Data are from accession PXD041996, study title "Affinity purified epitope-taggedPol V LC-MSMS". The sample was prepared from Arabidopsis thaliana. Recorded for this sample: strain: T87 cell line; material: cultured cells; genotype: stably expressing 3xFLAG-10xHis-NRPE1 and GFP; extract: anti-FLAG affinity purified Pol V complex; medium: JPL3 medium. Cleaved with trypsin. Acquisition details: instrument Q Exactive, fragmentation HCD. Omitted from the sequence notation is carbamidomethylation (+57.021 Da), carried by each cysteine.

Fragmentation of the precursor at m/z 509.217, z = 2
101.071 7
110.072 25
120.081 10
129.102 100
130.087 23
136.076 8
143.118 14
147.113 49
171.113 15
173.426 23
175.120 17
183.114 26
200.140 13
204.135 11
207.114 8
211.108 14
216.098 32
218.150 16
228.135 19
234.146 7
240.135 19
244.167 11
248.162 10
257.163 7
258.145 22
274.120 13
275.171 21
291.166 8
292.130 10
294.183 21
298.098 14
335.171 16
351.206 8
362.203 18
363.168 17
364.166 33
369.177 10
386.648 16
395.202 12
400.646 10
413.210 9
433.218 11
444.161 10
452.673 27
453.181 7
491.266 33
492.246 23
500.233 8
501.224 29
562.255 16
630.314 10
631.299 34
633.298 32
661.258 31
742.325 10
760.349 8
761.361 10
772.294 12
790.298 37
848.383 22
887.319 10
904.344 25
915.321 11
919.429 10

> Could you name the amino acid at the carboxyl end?
Lysine, K.

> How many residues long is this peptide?
Peptide length = 8 residues.

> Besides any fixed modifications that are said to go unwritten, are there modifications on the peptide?
No modifications to list.

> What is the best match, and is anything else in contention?
  LNECHCGK 99%

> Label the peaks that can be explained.
110.07 immonium H, 129.10 y1-H2O, 130.09 y1-NH3, 147.11 y1, 200.14 a2, 204.14 y2, 211.11 b2-NH3, 228.14 b2, 364.17 y3, 386.65 y6-H2O++, 444.16 y7-NH3++, 452.67 y7++, 501.22 y4, 661.26 y5, 772.29 y6-H2O, 790.30 y6, 887.32 y7-NH3, 904.34 y7